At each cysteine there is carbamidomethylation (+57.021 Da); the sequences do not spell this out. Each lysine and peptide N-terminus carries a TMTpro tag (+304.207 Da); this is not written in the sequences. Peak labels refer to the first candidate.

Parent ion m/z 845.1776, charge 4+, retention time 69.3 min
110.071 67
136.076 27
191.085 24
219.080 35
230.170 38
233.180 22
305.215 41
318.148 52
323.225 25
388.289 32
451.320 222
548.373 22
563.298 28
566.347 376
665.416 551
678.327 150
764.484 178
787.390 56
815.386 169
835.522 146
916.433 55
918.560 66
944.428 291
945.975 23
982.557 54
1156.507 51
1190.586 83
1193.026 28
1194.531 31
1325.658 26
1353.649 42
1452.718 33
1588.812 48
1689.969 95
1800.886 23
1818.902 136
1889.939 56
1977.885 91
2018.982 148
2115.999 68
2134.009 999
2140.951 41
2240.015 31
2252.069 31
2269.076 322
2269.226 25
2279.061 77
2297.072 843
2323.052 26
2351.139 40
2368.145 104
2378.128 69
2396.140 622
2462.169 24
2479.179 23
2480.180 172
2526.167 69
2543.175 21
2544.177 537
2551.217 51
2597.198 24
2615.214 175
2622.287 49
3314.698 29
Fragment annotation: 451.320: y1; 566.347: y2; 665.416: y3; 764.484: y4; 835.522: y5; 982.557: y6; 563.298: b2; 678.327: b3; 815.386: b4; 944.428: b5; 1156.507: b7; 1588.812: b8; 1818.902: b10; 1889.939: b11; 2018.982: b12; 2134.009: b13; 2297.072: b14; 2396.140: b15; 2543.175: b16; 918.560: y6-CH4SO; 1800.886: b10-H2O; 2115.999: b13-H2O; 2279.061: b14-H2O; 2378.128: b15-H2O; 2479.179: b16-CH4SO; 2526.167: b16-NH3; 2597.198: b17-NH3; 787.390: a4; 916.433: a5; 2269.076: a14; 2368.145: a15; 191.085: int(M[+15.9949]A-CO); 219.080: int(M[+15.9949]A); 318.148: int(VM[+15.9949]A); 110.071: imm. H; 136.076: imm. Y; 305.215: tag ion
Putative peptide: EEDHEPDKTEAEDYVM[+15.9949]AVVDK
Match confidence: secure, 99%
Modified residues: oxidation on M16 | Elemental formula: C127[13C]21H232N28[15N]6O52S | Explained intensity: 78% | Bonds covered: 17 of 20 | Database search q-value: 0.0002 | Protein: Microtubule-associated protein 1B (Map1b, P15205) | Protein positions: 1025-1045 | Species: Rattus norvegicus | Order not fixed by the main ion series: E1-E2, P6-D7, T9-E10

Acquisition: The sample material stems from Rattus norvegicus. Conditions of this sample: material: hippocampus; time: aged (70 weeks old at start); tmt mix: ethanol gavage and water gavage rats; fraction: 9. The peptides come from proteins digested with trypsin. Spectra were acquired on Q Exactive HF.